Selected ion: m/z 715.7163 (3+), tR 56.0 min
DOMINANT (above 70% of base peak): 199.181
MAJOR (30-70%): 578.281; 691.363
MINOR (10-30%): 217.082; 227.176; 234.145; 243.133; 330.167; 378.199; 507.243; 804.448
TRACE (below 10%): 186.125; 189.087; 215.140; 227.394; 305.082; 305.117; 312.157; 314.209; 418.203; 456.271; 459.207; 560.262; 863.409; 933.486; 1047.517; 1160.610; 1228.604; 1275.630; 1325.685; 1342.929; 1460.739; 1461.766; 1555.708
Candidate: LISELEGKDLNELIAEGSSK
Reliability: near certain
Mods: none
Monoisotopic mass: 2144.1212 Da
Backbone bonds with an ion: 11 of 19
Organism: Sordaria macrospora
Precursor neutral mass: 2144.127 Da
Order not fixed by the main ion series: E4-K8, L10-N11, G17-S18, S19-K20
Annotated peaks:
mz,ion
186.125,int GK
189.087,int SE-CO
199.181,a2
215.140,int EL-CO
217.082,int SE
227.176,b2
234.145,y2
243.133,int EL
312.157,int ISE-H2O
314.209,b3
330.167,int ISE
378.199,y4
459.207,int SELE
507.243,y5
560.262,y6-H2O
578.281,y6
691.363,y7
804.448,y8
933.486,y9
1160.610,y11
1275.630,y12

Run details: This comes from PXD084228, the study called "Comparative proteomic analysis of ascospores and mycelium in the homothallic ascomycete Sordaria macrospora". The sample is from Sordaria macrospora. The sample: genotype: wild type; medium: SWG medium. Proteins were proteolysed with trypsin. MS instrument: Q Exactive HF | fragmentation: HCD.